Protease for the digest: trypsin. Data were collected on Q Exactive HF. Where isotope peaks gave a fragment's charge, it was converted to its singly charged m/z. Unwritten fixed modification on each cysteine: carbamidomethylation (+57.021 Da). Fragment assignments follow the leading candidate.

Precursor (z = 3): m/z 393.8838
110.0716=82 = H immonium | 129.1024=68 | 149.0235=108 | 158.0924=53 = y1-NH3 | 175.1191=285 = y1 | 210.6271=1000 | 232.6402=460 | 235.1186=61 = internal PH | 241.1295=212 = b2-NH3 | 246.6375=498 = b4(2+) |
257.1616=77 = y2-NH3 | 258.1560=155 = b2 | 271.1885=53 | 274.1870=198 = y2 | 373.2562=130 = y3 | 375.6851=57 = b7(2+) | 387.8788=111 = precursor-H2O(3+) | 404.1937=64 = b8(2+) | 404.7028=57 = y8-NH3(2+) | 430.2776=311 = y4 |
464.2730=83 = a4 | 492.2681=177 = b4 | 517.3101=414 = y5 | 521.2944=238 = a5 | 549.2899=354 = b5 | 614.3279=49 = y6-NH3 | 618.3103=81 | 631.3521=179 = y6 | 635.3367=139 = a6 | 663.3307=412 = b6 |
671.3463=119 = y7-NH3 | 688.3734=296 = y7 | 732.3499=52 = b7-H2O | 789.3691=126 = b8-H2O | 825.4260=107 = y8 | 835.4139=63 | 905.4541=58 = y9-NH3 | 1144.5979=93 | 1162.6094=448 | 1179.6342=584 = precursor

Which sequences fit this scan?
TRPHGNSGVVR (almost certain)

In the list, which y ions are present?
y1, y2, y3, y4, y5, y6, y7 and y8.

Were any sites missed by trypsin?
No, none.

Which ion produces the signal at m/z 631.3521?
At m/z 631.3521: y6, corresponding to the last 6 residues (NSGVVR), charge 1+.